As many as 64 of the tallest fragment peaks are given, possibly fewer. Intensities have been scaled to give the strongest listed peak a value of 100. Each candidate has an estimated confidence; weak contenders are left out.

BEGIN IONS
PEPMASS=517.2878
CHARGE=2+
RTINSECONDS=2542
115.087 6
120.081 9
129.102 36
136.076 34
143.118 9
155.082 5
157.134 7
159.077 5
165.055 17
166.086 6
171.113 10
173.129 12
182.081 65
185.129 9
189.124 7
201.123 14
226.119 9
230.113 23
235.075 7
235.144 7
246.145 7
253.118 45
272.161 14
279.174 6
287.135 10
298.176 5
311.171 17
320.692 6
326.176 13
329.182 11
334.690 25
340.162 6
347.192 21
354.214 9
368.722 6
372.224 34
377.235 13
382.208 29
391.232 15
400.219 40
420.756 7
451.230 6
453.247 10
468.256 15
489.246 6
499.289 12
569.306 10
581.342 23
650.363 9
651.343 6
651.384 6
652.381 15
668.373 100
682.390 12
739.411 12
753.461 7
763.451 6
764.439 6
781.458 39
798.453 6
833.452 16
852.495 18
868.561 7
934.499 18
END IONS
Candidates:
#1 VTKGGPQIAY - 0.99
Precursor error: +0.6 ppm | Matched intensity: 48% | Cleavages seen: 5 of 9 | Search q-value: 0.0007 | Source protein: NEDD4-like E3 ubiquitin-protein ligase WWP1 (WWP1, Q9H0M0) | Protein positions: 534-543 | Protein's organism: Homo sapiens | Neutral mass: 1032.561 Da
Peak assignments: 182.081 -> y1; 253.118 -> y2; 833.452 -> y8; 934.499 -> y9; 201.123 -> b2; 668.373 -> b7; 334.690 -> b7²⁺; 781.458 -> b8; 391.232 -> b8²⁺; 852.495 -> b9; 650.363 -> b7-H2O; 651.343 -> b7-NH3; 326.176 -> b7-NH3²⁺; 763.451 -> b8-H2O; 173.129 -> a2; 753.461 -> a8; 155.082 -> int. GP; 157.134 -> int. IA-CO; 185.129 -> int. IA; 226.119 -> int. PQ; 340.162 -> int. GGPQ; 136.076 -> Imm-Y

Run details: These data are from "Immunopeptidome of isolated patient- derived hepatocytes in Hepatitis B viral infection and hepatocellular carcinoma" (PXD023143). Sample source (organism): Homo sapiens. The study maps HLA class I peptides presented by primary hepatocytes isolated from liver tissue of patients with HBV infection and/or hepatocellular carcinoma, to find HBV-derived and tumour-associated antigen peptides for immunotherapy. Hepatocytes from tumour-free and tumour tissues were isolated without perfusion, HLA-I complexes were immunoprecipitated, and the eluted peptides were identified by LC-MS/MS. Sample details: extract: HLA-I bound peptides (immunoprecipitation). The experiment did not involve protease digestion of the sample. Which instrument and fragmentation? Orbitrap Fusion Lumos and HCD.